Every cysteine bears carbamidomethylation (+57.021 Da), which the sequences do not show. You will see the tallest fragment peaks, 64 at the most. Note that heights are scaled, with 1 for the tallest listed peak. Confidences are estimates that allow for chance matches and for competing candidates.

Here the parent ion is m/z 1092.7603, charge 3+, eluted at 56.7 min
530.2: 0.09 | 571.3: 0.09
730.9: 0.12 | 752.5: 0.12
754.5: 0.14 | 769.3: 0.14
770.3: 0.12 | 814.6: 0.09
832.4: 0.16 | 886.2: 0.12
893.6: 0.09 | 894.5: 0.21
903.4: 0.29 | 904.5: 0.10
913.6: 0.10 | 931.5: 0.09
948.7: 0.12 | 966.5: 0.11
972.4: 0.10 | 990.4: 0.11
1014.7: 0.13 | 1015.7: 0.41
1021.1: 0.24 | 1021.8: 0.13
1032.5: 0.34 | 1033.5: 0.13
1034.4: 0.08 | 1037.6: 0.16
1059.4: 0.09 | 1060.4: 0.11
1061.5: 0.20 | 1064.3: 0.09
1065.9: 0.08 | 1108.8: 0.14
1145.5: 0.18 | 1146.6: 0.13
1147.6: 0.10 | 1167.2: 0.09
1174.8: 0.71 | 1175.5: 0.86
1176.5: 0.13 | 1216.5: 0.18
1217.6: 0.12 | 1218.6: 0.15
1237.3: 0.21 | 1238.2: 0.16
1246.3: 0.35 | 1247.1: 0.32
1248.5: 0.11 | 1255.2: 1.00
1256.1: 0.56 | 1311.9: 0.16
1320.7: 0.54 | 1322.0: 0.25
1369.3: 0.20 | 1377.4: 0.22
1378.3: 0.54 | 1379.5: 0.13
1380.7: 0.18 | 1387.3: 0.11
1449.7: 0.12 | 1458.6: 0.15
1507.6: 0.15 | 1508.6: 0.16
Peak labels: 571.3 y5, 832.4 y7, 903.4 y8, 1032.5 y9, 1145.5 y10, 1216.5 y11, 1507.6 y14, 754.5 y14++, 893.6 y16++, 1174.8 y21++, 1377.4 y24++, 769.3 b6, 1248.5 b10, 1059.4 b8-NH3 or y27+++, 904.5 y8 M+1, 1033.5 y9 M+1, 1146.6 y10 M+1, 1217.6 y11 M+1
Putative IDs:
  TDFCNMCFGDNEYDGAYAIEATCHATDK: 0.99
Molecular formula: C136H194N36O51S4
Monoisotopic mass: 3275.2577 Da
Explained intensity: 26%
Cleavages seen: 12 of 27
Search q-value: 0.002
Taxon: Trypanosoma cruzi
Order not shown by the fragments: T1-C4, N5-M6, F8-D10, N11-E12, Y13-D14, G15-Y17, T22-C23, H24-K28

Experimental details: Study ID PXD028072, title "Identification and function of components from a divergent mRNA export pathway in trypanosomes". Sample organism: Trypanosoma cruzi Dm28c. Conditions of this sample: strain: Dm28c; treatment: pull-down bait TcSub2. Digestion protease: trypsin. Measurements were performed with LTQ Orbitrap XL ETD as the instrument. Low-resolution MS/MS; allow 0.5 m/z on fragment masses.